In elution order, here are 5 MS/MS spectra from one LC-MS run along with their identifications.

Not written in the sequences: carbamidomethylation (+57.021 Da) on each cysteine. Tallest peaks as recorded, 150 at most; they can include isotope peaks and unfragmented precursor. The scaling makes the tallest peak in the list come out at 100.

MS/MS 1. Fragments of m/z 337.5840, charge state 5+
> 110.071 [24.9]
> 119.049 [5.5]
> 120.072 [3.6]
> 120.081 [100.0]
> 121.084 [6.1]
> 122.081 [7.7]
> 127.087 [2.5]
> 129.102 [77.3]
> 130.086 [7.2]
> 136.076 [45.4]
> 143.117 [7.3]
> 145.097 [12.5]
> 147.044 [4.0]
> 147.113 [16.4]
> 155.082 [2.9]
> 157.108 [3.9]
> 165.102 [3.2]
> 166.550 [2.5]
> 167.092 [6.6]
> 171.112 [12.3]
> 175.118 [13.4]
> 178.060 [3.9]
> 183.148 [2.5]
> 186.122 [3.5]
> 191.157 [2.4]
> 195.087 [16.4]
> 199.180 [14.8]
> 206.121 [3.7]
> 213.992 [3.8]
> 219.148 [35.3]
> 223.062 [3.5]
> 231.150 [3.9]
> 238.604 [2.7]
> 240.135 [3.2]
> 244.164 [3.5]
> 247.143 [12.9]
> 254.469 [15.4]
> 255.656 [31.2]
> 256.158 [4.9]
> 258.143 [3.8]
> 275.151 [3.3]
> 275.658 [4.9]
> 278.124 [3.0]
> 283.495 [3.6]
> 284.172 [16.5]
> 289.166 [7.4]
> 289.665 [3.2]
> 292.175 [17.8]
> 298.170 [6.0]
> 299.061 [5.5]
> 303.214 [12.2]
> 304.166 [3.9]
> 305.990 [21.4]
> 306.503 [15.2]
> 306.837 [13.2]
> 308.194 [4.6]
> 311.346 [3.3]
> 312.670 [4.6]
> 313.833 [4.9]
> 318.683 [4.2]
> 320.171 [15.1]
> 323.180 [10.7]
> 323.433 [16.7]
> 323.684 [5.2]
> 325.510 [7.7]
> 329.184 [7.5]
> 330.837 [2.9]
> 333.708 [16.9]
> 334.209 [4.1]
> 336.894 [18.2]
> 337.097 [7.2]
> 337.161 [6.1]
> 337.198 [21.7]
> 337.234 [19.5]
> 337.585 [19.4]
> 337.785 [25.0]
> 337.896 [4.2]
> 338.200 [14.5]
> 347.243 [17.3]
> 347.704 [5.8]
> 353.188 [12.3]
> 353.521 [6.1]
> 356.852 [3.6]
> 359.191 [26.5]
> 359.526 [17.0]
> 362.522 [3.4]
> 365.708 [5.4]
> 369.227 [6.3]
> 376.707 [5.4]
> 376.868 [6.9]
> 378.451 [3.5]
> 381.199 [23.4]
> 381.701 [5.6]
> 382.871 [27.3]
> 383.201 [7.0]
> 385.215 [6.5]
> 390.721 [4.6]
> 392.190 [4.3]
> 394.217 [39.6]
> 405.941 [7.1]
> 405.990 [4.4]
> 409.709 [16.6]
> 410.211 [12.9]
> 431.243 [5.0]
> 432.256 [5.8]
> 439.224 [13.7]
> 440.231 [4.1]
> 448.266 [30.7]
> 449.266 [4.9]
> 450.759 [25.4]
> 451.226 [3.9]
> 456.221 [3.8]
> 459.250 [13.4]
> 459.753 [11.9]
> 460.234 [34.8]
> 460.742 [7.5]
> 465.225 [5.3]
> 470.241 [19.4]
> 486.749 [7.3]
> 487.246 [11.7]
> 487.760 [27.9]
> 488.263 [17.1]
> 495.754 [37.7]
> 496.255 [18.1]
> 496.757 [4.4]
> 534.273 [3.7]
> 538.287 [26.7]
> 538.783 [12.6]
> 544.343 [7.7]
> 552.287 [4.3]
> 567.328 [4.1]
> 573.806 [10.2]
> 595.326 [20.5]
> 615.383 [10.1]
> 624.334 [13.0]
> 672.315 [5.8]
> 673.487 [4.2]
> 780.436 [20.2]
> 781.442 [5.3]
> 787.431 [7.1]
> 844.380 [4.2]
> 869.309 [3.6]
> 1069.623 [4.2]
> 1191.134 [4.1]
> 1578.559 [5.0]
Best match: RYKFVATGHGKYEK
Chance of being right: 99%
Other contenders: none
Source protein: Lymphocyte-specific protein 1 (LSP1, P33241)
Fragment assignments: 110.071: immonium H | 120.081: immonium F | 121.084: immonium F iso1 | 129.102: y1-H2O | 130.086: y1-NH3 | 136.076: immonium Y | 147.113: y1 | 254.469: y6^3 | 258.143: y2-H2O | 275.151: y4-H2O^2 | 289.166: b4-H2O^2 | 289.665: b4-H2O^2 iso1 | 292.175: a2 | 298.170: b4^2 | 312.670: y5^2 | 320.171: b2 | 323.180: HGK internal | 329.184: VATG internal | 330.837: y9^3 | 337.585: p^5 | 337.785: p^5 iso1 | 347.704: b5^2 | 381.199: y6^2 | 381.701: y6^2 iso1 | 409.709: y7^2 | 410.211: y7^2 iso1 | 431.243: b3-NH3 | 448.266: b3 | 449.266: b3 iso1 | 451.226: y8-H2O^2 | 460.234: y8^2 | 486.749: y9-H2O^2 | 495.754: y9^2 | 496.255: y9^2 iso1 | 496.757: y9^2 iso2 | 624.334: y5

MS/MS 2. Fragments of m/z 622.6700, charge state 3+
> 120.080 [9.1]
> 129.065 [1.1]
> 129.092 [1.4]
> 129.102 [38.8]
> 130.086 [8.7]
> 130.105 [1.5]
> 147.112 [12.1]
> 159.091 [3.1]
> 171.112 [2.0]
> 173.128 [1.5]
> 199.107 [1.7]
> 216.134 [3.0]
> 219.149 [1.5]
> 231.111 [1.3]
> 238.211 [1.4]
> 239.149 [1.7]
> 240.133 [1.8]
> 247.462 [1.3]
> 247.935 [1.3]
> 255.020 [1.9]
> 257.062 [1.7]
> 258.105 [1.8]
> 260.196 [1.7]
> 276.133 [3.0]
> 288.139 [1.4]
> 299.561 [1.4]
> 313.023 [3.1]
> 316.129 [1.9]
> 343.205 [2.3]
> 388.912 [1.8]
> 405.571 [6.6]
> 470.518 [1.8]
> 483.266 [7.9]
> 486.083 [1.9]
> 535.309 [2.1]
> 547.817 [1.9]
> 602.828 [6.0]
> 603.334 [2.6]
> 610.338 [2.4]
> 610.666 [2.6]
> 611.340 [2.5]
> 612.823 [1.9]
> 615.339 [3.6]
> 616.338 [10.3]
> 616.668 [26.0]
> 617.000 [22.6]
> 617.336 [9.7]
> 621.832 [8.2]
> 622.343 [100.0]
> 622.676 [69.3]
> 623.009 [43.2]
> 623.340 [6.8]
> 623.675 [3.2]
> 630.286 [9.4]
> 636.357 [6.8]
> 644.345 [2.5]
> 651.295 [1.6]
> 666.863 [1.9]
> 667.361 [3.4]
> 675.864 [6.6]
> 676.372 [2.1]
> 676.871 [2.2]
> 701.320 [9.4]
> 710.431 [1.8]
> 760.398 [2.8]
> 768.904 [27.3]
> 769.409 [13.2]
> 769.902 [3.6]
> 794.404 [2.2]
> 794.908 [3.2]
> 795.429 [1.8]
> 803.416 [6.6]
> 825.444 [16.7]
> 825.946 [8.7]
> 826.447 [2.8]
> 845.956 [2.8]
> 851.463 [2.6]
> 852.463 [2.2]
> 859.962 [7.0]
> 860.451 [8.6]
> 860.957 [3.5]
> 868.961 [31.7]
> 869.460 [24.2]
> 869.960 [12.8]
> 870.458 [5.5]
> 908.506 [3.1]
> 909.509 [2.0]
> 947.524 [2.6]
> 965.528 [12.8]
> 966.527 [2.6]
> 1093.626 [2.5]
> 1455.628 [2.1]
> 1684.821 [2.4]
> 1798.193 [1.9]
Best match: KSLWEQKGGSKTSSTIK at M+1
Chance of being right: 90%
Other contenders: none
Source protein: Lymphocyte-specific protein 1 (LSP1, P33241)
Fragment assignments: 129.102: y1-H2O | 130.086: y1-NH3 | 130.105: y1-H2O iso1 | 147.112: y1 | 159.091: immonium W | 199.107: b2-NH3 | 216.134: b2 | 260.196: y2 | 316.129: WE internal | 483.266: y10^2 | 535.309: y5 | 602.828: y12-NH3^2 | 603.334: y12-NH3^2 iso1 | 611.340: y12^2 | 615.339: b11^2 | 616.338: p-H2O^3 | 616.668: p-NH3^3 | 617.000: p-NH3^3 iso1 | 617.336: p-NH3^3 iso2 | 622.343: p^3 | 622.676: p^3 iso1 | 623.009: p^3 iso2 | 623.340: p^3 iso3 | 636.357: y6 | 644.345: b5 | 666.863: y13-H2O^2 | 667.361: y13-NH3^2 | 675.864: y13^2 | 760.398: y14-NH3^2 | 768.904: y14^2 | 769.409: y14^2 iso1 | 794.404: b15-H2O^2 | 794.908: b15-NH3^2 | 803.416: b15^2 | 825.444: y15^2 | 825.946: y15^2 iso1 | 826.447: y15^2 iso2 | 859.962: b16^2 | 860.451: y16-NH3^2 | 860.957: y16-NH3^2 iso1 | 868.961: y16^2 | 869.460: y16^2 iso1 | 869.960: y16^2 iso2 | 870.458: y16^2 iso3 | 908.506: y9 | 909.509: y9 iso1 | 947.524: y10-H2O | 965.528: y10 | 966.527: y10 iso1 | 1093.626: y11

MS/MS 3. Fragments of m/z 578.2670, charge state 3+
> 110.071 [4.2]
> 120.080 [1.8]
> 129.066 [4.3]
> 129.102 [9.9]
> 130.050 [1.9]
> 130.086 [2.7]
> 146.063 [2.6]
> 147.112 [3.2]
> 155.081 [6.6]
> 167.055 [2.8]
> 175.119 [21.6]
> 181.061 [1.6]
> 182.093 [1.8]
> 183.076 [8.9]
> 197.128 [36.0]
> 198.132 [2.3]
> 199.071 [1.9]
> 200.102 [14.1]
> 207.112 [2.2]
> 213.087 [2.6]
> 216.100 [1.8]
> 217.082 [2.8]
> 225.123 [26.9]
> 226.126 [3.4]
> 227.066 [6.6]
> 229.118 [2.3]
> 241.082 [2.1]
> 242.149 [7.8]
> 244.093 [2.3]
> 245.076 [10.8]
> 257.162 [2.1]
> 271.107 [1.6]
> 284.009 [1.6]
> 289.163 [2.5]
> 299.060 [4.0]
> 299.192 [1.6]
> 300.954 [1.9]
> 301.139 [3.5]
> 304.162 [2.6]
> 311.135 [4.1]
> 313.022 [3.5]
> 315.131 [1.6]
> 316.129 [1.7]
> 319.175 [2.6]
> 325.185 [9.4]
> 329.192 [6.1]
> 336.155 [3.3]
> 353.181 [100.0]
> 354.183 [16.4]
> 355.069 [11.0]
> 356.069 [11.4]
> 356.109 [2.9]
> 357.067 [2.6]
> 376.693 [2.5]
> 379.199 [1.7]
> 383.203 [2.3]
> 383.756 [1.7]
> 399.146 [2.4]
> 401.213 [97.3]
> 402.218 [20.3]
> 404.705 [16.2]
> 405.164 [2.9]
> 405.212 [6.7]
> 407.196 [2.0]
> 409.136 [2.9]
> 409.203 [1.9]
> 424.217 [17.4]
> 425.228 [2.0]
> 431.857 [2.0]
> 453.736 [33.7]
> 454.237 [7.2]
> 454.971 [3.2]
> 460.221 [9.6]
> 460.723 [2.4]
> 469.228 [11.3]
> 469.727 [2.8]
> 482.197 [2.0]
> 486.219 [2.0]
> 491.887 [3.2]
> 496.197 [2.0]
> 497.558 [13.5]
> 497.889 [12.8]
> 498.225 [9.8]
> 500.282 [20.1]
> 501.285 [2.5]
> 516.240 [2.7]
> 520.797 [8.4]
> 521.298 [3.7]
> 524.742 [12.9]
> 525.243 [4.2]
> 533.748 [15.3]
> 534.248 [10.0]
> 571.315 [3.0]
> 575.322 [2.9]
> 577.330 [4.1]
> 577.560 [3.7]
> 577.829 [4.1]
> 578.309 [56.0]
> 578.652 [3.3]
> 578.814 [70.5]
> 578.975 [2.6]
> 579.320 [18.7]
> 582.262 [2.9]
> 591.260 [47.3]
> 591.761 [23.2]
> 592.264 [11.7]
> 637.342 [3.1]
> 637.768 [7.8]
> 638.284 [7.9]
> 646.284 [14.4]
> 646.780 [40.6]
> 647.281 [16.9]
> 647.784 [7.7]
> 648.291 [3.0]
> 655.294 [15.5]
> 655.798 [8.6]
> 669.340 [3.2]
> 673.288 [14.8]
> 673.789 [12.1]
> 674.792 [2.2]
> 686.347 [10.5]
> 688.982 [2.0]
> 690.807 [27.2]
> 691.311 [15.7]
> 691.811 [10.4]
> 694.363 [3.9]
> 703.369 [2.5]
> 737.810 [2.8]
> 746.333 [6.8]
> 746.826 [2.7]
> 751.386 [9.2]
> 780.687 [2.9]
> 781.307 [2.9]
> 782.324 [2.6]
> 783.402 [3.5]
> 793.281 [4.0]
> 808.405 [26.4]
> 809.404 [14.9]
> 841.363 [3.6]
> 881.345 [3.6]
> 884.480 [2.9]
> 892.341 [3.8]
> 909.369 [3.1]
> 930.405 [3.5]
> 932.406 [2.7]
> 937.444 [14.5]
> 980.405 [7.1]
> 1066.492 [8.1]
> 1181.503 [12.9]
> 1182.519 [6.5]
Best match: (-17.03)-QLQAQDEEGGGHVPER
Chance of being right: 99%
Other contenders: none
Source protein: Lymphocyte-specific protein 1 (LSP1, P33241)
Fragment assignments: 110.071: immonium H | 175.119: y1 | 197.128: a2 | 198.132: a2 iso1 | 200.102: QA internal | 207.112: b2-H2O | 216.100: QD-CO internal | 217.082: DE-CO internal | 225.123: b2 | 226.126: b2 iso1 | 227.066: DE-H2O internal | 242.149: LQ internal | 244.093: QD internal | 245.076: DE internal | 304.162: y2 | 315.131: AQD internal | 319.175: y5^2 | 325.185: a3 | 336.155: b3-NH3 | 353.181: b3 | 354.183: b3 iso1 | 383.203: y3-H2O | 401.213: y3 | 402.218: y3 iso1 | 404.705: y8^2 | 407.196: b4-NH3 | 424.217: b4 | 460.221: y9-H2O^2 | 460.723: y9-H2O^2 iso1 | 469.228: y9^2 | 469.727: y9^2 iso1 | 500.282: y4 | 501.285: y4 iso1 | 524.742: y10-H2O^2 | 525.243: y10-H2O^2 iso1 | 533.748: y10^2 | 534.248: y10^2 iso1 | 582.262: y11-H2O^2 | 591.260: y11^2 | 591.761: y11^2 iso1 | 592.264: y11^2 iso2 | 637.342: y5 | 646.284: y12-H2O^2 | 646.780: y12-NH3^2 | 647.281: y12-NH3^2 iso1 | 647.784: y12-NH3^2 iso2 | 648.291: y12-NH3^2 iso3 | 655.294: y12^2 | 655.798: y12^2 iso1 | 690.807: y13^2 | 691.311: y13^2 iso1 | 691.811: y13^2 iso2 | 694.363: y6 | 746.333: y14-NH3^2 | 751.386: y7 | 808.405: y8 | 809.404: y8 iso1 | 937.444: y9 | 1066.492: y10 | 1181.503: y11

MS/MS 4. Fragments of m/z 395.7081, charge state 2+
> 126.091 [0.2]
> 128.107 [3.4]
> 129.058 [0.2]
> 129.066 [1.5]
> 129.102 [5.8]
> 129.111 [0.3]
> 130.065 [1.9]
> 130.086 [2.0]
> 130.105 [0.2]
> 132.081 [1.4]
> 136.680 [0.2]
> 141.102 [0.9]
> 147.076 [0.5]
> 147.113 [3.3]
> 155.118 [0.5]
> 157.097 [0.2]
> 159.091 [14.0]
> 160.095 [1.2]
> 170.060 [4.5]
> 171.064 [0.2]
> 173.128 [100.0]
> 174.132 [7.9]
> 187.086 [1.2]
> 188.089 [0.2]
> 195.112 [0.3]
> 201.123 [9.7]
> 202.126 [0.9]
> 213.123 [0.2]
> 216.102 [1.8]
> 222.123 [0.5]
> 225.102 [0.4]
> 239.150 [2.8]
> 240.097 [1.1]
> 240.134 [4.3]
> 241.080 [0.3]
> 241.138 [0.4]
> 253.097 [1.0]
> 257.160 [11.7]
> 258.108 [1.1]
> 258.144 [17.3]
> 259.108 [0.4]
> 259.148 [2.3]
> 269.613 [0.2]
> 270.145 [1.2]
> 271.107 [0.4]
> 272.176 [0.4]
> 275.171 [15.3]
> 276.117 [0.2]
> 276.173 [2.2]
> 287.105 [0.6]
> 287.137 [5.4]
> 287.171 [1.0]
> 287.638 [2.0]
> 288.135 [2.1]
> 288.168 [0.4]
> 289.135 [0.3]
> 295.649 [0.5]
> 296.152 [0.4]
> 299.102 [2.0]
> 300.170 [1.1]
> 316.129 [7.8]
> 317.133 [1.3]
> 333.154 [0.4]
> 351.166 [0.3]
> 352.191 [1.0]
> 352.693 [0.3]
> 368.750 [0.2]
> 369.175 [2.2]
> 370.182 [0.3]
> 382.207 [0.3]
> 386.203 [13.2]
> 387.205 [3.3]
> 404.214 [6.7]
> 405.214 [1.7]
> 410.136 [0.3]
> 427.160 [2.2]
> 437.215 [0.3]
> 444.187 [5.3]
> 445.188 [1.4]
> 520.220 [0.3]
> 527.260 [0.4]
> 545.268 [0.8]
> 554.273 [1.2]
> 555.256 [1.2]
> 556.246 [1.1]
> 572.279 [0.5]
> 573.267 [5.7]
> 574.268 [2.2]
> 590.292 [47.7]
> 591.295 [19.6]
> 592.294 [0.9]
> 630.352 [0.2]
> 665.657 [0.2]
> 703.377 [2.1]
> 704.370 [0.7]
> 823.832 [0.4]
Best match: SLWEQK
Chance of being right: 99%
Other contenders: none
Source protein: Lymphocyte-specific protein 1 (LSP1, P33241)
Fragment assignments: 129.102: y1-H2O | 130.086: y1-NH3 | 147.113: y1 | 159.091: immonium W | 160.095: immonium W iso1 | 173.128: a2 | 174.132: a2 iso1 | 201.123: b2 | 202.126: b2 iso1 | 240.097: EQ-H2O internal | 257.160: y2-H2O | 258.108: EQ internal | 258.144: y2-NH3 | 259.148: y2-NH3 iso1 | 272.176: LW-CO internal | 275.171: y2 | 276.173: y2 iso1 | 287.137: y4-NH3^2 | 287.638: y4-NH3^2 iso1 | 288.135: WE-CO internal | 289.135: WE-CO internal iso1 | 295.649: y4^2 | 296.152: y4^2 iso1 | 300.170: LW internal | 316.129: WE internal | 317.133: WE internal iso1 | 352.191: y5^2 | 352.693: y5^2 iso1 | 386.203: y3-H2O | 387.205: y3-H2O iso1 | 404.214: y3 | 405.214: y3 iso1 | 444.187: WEQ internal | 445.188: WEQ internal iso1 | 572.279: y4-H2O | 573.267: y4-NH3 | 574.268: y4-NH3 iso1 | 590.292: y4 | 591.295: y4 iso1 | 592.294: y4 iso2 | 703.377: y5

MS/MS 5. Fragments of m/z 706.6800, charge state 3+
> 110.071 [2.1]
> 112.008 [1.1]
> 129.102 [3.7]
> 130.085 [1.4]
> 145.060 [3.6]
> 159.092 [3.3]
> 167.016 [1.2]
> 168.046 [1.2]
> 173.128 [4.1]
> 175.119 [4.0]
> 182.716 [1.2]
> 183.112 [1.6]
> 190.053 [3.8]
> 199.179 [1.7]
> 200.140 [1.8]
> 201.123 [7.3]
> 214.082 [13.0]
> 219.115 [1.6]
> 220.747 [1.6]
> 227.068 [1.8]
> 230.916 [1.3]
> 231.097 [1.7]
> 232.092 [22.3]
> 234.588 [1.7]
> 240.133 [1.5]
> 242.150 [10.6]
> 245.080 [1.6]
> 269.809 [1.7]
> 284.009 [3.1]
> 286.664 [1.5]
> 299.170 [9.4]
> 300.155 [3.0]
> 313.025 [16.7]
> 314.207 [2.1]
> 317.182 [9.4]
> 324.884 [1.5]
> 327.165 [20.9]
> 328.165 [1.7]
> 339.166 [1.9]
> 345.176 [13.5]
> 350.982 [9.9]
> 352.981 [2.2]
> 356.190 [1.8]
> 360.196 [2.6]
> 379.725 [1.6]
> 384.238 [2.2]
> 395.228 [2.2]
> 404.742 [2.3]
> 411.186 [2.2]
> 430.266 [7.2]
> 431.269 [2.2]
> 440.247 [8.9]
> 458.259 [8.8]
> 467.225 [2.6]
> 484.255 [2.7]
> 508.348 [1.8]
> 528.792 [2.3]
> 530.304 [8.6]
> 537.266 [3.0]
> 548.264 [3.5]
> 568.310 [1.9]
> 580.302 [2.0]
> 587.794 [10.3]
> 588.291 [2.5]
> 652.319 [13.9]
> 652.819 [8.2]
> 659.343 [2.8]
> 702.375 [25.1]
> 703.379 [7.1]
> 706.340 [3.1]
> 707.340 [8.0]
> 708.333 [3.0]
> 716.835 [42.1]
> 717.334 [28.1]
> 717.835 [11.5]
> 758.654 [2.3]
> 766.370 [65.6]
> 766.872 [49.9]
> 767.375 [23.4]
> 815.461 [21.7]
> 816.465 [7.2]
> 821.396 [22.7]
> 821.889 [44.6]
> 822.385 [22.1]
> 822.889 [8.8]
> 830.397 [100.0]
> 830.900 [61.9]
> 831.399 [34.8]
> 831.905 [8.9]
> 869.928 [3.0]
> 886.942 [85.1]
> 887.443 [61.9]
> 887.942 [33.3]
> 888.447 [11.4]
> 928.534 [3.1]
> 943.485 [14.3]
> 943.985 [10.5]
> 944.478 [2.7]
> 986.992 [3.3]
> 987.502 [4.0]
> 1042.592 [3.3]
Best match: SGSLLQVEETEREEGLGAGR at M+1
Chance of being right: 90%
Other contenders: none
Source protein: Protein phosphatase Slingshot homolog 1 (SSH1, Q8WYL5)
Fragment assignments: 145.060: b2 | 173.128: SL-CO internal | 175.119: y1 | 183.112: SL-H2O internal | 201.123: SL internal | 214.082: b3-H2O | 231.097: ET internal | 232.092: b3 | 242.150: LQ internal | 299.170: GLGA internal | 300.155: EGL internal | 314.207: SLL internal | 317.182: a4 | 327.165: b4-H2O | 328.165: b4-H2O iso1 | 345.176: b4 | 360.196: y4 | 430.266: a5 | 431.269: a5 iso1 | 440.247: b5-H2O | 458.259: b5 | 530.304: y6 | 537.266: y10^2 | 568.310: b6-H2O | 587.794: y11^2 | 588.291: y11^2 iso1 | 652.319: y12^2 | 652.819: y12^2 iso1 | 659.343: y7 | 716.835: y13^2 | 717.334: y13^2 iso1 | 717.835: y13^2 iso2 | 766.370: y14^2 | 766.872: y14^2 iso1 | 767.375: y14^2 iso2 | 821.396: y15-H2O^2 | 821.889: y15-NH3^2 | 822.385: y15-NH3^2 iso1 | 822.889: y15-NH3^2 iso2 | 830.397: y15^2 | 830.900: y15^2 iso1 | 831.399: y15^2 iso2 | 831.905: y15^2 iso3 | 886.942: y16^2 | 887.443: y16^2 iso1 | 887.942: y16^2 iso2 | 888.447: y16^2 iso3 | 986.992: y18^2 | 987.502: y18^2 iso1

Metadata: Derived from Homo sapiens. Protease for the digest: trypsin. MS/MS fragmentation: HCD.